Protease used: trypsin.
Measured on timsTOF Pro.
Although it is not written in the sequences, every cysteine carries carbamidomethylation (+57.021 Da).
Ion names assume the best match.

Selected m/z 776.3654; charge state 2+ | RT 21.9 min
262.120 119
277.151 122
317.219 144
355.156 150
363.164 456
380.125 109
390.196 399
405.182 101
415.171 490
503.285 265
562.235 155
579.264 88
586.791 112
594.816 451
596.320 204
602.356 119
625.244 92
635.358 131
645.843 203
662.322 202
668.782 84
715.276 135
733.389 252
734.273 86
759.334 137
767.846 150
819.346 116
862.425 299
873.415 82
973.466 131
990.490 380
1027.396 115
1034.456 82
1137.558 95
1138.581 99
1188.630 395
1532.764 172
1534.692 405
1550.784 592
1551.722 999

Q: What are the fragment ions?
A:
390.196	y4
415.171	b3
503.285	y5
562.235	b4
602.356	y6
662.322	y11(2+)
733.389	y7
767.846	parent-NH3(2+)
819.346	b6
862.425	y8
973.466	y9-NH3
990.490	y9
1137.558	y10
1551.722	parent

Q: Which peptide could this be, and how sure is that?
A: NNWFQEMVIEGGK
Assignment confidence: 0.99

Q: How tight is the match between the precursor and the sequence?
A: Since the calculated m/z is 776.3667, the error works out to -1.6 ppm.

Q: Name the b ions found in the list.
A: b3, b4 and b6.

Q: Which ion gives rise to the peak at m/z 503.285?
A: m/z 503.285 is labelled y5, which refers to the last 5 residues (IEGGK), charge 1+.